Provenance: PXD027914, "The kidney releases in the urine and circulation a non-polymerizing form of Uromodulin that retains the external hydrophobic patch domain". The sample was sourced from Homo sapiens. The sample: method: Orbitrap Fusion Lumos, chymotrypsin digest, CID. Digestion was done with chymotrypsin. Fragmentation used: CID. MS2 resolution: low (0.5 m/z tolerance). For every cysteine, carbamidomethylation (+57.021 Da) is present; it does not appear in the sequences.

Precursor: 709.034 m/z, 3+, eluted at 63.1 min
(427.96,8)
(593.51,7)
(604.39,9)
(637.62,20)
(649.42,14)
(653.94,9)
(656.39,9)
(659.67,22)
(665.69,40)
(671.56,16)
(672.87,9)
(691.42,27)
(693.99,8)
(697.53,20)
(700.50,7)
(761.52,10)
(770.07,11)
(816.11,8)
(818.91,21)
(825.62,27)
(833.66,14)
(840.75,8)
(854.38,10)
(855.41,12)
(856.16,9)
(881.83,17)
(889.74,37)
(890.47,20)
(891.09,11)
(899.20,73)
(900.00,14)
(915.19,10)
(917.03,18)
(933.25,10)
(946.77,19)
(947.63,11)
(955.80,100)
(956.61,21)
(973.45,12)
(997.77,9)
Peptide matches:
#1 SQLSNNAKEAVEHLQKSEL (prob. 99%)
Monoisotopic mass: 2124.0811 Da
Bond coverage: 9 of 18
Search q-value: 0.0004
Measured neutral mass: 2124.080 Da
Identified fragments:
y17²⁺	955.80
y16²⁺	899.20
b18³⁺	665.69
b16²⁺	889.74
b15²⁺	825.62
y17³⁺	637.62
y15²⁺	855.41
y7	854.38
b14²⁺	761.52
b17²⁺	933.25
y5	604.39
b18²⁺	997.77
y7²⁺	427.96
b16³⁺	593.51
y6-NH3	700.50